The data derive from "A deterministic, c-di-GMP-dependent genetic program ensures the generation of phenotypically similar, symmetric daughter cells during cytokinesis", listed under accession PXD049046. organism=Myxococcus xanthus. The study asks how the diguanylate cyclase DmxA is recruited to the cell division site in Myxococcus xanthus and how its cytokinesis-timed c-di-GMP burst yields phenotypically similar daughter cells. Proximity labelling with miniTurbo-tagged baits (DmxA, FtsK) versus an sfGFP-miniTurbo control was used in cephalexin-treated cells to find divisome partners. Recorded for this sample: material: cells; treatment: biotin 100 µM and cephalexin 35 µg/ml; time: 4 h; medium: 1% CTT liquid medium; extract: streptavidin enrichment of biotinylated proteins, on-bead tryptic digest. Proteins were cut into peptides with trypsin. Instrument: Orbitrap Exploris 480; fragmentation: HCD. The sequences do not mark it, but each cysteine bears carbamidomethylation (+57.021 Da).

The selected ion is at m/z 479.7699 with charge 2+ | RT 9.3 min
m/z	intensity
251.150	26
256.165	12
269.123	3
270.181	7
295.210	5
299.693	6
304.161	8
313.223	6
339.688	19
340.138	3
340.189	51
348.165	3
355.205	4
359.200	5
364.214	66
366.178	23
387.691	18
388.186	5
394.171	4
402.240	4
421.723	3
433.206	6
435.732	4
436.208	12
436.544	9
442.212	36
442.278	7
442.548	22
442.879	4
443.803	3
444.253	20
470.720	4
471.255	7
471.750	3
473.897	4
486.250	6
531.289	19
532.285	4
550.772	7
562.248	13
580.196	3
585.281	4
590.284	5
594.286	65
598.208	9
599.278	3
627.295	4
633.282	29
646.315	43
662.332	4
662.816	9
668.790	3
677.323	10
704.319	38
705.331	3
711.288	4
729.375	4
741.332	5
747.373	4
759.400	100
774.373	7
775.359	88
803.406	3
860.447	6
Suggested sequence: AKLDEQVR
Est. probability: 99%
Modified residues: none
Calculated monoisotopic mass: 957.5243 Da
Cleavages seen: 5 of 7
Precursor neutral mass: 957.525 Da
Order not shown by the fragments: Q6-R8
Assigned peaks: 402.240 is y3, 531.289 is y4, 646.315 is y5, 759.400 is y6, 444.253 is y7^2+, 313.223 is b3, 435.732 is y7-NH3^2+, 295.210 is b3-H2O, 471.255 is parent-NH3^2+
Another precursor seems to contribute: ALAAAEEER/2 at m/z 480.24, with 256.165 is b3, 304.161 is y2, 433.206 is y3, 562.248 is y4, 633.282 is y5, 704.319 is y6, 775.359 is y7